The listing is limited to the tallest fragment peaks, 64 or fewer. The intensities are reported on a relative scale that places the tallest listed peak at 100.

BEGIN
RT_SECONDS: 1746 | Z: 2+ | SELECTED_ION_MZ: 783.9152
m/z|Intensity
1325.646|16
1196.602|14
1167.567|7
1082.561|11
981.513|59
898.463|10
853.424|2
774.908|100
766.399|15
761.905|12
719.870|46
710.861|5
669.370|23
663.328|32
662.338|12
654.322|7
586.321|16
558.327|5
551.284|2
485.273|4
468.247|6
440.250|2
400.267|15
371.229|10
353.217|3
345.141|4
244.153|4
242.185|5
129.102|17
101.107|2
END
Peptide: KIENTPTNPGDRPK
Confidence in the match: secure, 99%
Competing matches: none
Modified residues: none; Error: -0.2 ppm; Organism: Heligmosomoides polygyrus; Observed mass: 1565.816 Da; Order not shown by the fragments: P6-N8, P9-D11
Matched peaks:
- 101.107: a1
- 129.102: y1-H2O
- 242.185: b2
- 345.141: int(ENT)
- 353.217: b3-H2O
- 371.229: b3
- 400.267: y3
- 468.247: b4-NH3
- 485.273: b4
- 558.327: a5
- 586.321: b5
- 654.322: y12-H2O 2+
- 662.338: b12 2+
- 663.328: y12 2+
- 669.370: y6
- 710.861: b13 2+
- 719.870: y13 2+
- 774.908: precursor-H2O 2+
- 898.463: b8
- 981.513: y9
- 1082.561: y10
- 1167.567: b11
- 1196.602: y11
- 1325.646: y12

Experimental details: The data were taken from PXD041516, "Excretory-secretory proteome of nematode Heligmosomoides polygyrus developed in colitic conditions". Species: Heligmosomoides polygyrus bakeri. The study compares the excretory-secretory proteins of Heligmosomoides polygyrus bakeri fourth-stage larvae, males and females, that developed in mice with dextran sulphate sodium-induced colitis or in untreated control mice. Larvae were collected six days after infection, cultured by sex, and their secreted proteins identified by LC-MS/MS. Experimental condition: material: excretory-secretory products; time: L4 stage (6 days post infection). Digestion enzyme: trypsin. Measurements were performed with LTQ Orbitrap Elite as the instrument.